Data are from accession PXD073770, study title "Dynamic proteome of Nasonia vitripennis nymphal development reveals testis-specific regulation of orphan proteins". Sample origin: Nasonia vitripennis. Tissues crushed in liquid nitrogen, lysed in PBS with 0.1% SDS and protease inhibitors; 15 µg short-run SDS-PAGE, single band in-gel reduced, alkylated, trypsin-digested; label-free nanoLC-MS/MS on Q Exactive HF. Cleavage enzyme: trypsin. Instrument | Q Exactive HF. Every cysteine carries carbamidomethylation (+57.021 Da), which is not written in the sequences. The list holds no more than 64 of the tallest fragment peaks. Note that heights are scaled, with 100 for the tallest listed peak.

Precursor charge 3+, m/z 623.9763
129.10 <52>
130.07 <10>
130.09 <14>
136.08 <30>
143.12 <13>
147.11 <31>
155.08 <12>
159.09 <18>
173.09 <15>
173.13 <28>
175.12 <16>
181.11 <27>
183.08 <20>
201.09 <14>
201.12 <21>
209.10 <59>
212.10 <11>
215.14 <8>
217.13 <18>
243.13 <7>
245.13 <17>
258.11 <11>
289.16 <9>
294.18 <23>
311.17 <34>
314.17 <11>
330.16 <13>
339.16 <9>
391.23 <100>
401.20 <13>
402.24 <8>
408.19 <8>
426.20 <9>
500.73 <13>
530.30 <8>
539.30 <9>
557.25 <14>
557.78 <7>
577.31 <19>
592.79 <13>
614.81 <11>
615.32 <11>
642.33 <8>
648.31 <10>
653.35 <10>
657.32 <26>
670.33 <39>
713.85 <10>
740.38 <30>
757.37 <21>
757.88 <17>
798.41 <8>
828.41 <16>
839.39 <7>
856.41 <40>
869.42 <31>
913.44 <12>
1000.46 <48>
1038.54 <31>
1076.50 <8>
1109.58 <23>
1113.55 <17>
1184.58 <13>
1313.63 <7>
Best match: EAGVSLEALMESNHLNR
Confidence in the match: 99%
Lower-ranked matches: -
Mods: none
Molecular formula: C77H128N24O28S
Mass error: +1.1 ppm
Explained intensity: 34%
Bonds covered: 14 of 16
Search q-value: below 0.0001
Precursor neutral mass: 1868.907 Da
Order not shown by the fragments: E1-A2, V4-S5
Peak labels: y_8 = 1000.46, y_7 = 869.42, y_6 = 740.38, y_11^2 = 657.32, b_8 = 757.37, b_2-H2O = 183.08, y_9 = 1113.55, y_1 = 175.12, a_2 = 173.09, b_2 = 201.09, y_10^2 = 592.79, y_8^2 = 500.73, y_10 = 1184.58, SLEA internal = 401.20, SLE internal = 330.16, LEA internal = 314.17, b_3 = 258.11, y_5 = 653.35, y_12^2 = 713.85, y_11-H2O^2 = 648.31, y_2 = 289.16, b_5-H2O = 426.20, b_4-H2O = 339.16, y_4 = 539.30, y_3 = 402.24, b_16-H2O^2 = 839.39, y_11 = 1313.63
Further peaks fit a co-eluting peptide: HASNFLWPFK, charge 2, m/z 623.82; its peaks: y_1 = 147.11, b_2 = 209.10, y_2 = 294.18, y_3 = 391.23, y_4 = 577.31, b_6 = 670.33, b_7 = 856.41, y_8 = 1038.54, y_9 = 1109.58